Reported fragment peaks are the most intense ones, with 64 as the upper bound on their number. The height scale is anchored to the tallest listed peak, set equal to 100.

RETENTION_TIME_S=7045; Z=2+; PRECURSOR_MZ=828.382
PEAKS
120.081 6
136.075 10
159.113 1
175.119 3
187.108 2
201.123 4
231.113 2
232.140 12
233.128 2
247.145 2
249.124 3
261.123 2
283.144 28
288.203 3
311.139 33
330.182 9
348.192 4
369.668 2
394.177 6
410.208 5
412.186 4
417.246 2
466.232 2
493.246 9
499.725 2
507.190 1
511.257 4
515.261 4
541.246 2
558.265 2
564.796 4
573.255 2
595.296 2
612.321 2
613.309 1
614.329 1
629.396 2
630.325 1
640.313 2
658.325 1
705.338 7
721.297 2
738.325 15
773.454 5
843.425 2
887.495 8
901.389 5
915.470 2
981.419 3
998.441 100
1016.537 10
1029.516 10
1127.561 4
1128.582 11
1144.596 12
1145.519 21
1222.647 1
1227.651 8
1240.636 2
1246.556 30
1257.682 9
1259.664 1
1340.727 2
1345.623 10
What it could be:
#1 YFVTFPYPYMN[+0.9840]GR [95%]
Formula: C81H106N16O20S | Explained intensity: 71% | Organism: Homo sapiens | Precursor neutral mass: 1654.749 Da | Stretches of unproven order: Y1-F2, P8-N11
Peak identities:
ion	m/z
y8	998.441
b2	311.139
y10	1246.556
a2	283.144
y9	1145.519
y6	738.325
y2	232.140
y11	1345.623
immonium Y	136.075
b4-H2O	493.246
internal FVT-H2O	330.182
immonium F	120.081
y7	901.389
b3	410.208
internal VT	201.123
internal FVT	348.192
b4	511.257
internal TF	249.124
y1	175.119
y8-NH3	981.419
internal PY-CO	233.128
y6^2	369.668
internal PY	261.123
y9^2	573.255
y8^2	499.725
b5-H2O	640.313
internal FV	247.145
internal TF-H2O	231.113
y6-NH3	721.297
b5	658.325
a5	630.325
internal PYMN[+0.9840]	507.190

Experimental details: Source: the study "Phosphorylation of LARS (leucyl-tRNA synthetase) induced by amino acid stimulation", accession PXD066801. Sample species: Homo sapiens. HEK293T cells transfected with FLAG-LARS; RIPA lysis, anti-FLAG resin pull-down, SDS-PAGE, in-gel trypsin digestion of LARS band, graphite desalting; label-free LC-MS/MS on Orbitrap Eclipse. Sample details: strain: HEK293T; material: cells; genotype: overexpression of FLAG-tagged LARS; extract: anti-FLAG affinity purification, in-gel digest of LARS band. The protein sample was treated with trypsin for digestion. What were the spectra measured on? Orbitrap Eclipse.